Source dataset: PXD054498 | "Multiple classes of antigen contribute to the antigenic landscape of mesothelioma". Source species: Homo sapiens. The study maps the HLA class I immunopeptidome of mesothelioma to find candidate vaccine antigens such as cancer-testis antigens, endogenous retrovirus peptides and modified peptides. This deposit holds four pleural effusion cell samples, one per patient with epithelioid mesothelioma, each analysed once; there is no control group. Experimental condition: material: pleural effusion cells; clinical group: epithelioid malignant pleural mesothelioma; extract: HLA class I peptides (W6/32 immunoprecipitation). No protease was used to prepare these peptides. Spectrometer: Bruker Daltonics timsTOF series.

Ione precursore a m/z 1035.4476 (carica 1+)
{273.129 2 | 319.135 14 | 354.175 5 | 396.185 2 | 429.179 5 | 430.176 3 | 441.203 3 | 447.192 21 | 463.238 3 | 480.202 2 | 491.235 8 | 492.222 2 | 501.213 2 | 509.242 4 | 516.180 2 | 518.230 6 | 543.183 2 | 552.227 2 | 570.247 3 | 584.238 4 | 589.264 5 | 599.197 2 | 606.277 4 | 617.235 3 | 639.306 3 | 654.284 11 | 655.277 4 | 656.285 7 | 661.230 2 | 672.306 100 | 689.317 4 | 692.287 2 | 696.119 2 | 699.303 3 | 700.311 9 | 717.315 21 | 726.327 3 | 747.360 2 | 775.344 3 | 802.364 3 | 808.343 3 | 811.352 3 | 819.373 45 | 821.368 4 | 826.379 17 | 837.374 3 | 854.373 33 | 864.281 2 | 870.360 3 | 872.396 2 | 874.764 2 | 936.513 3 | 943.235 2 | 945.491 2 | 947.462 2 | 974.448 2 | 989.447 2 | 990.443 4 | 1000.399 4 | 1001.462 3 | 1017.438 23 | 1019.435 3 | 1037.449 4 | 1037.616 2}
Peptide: SEFPGAQHY
Est. probability: 99%
Modified residues: none
Monoisotopic mass: 1034.4458 Da
Intensity explained: 69%
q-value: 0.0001
Species: Homo sapiens
Neutral mass: 1034.440 Da
Matched peaks: 319.135 (y2), 447.192 (y3), 672.306 (y6), 819.373 (y7), 518.230 (b5), 589.264 (b6), 717.315 (b7), 854.373 (b8), 429.179 (y3-H2O), 501.213 (y4-NH3), 655.277 (y6-NH3), 802.364 (y7-NH3), 699.303 (b7-H2O), 689.317 (a7), 826.379 (a8), 1017.438 (p-H2O), 354.175 (internal-PGAQ), 491.235 (internal-PGAQH), 430.176 (y3-H2O+i)